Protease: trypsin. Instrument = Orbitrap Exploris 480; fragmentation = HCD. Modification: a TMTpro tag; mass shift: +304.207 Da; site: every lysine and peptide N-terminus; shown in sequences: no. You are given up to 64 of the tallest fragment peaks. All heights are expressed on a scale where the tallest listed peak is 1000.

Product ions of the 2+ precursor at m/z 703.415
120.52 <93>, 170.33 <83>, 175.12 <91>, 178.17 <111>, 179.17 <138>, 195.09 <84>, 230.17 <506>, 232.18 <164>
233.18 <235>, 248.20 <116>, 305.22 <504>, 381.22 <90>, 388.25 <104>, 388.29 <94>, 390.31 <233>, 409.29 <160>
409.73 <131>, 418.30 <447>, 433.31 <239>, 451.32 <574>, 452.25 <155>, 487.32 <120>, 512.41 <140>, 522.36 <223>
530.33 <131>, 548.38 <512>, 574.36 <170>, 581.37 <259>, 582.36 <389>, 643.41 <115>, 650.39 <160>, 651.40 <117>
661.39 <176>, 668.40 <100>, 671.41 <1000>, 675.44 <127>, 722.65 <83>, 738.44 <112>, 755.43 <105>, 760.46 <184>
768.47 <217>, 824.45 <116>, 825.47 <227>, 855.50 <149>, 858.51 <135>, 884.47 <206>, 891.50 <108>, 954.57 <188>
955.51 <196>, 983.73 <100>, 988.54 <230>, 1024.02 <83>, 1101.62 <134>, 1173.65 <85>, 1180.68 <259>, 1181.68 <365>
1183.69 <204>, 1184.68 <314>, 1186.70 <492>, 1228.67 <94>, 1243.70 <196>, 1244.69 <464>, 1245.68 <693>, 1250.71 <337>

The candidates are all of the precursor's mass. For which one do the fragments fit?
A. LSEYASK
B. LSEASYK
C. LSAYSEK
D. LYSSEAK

D. Per candidate, the matched b and y ions number 4 for A, 4 for B, 4 for C and 12 for D.

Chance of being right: 99%
Peak annotations:
m/z 305.22: intact tag
m/z 390.31: a1
m/z 418.30: b1
m/z 433.31: y1-H2O
m/z 451.32: y1
m/z 522.36: y2
m/z 581.37: b2
m/z 650.39: b3-H2O
m/z 651.40: y3
m/z 668.40: b3
m/z 738.44: y4
m/z 755.43: b4
m/z 825.47: y5
m/z 884.47: b5
m/z 955.51: b6
m/z 988.54: y6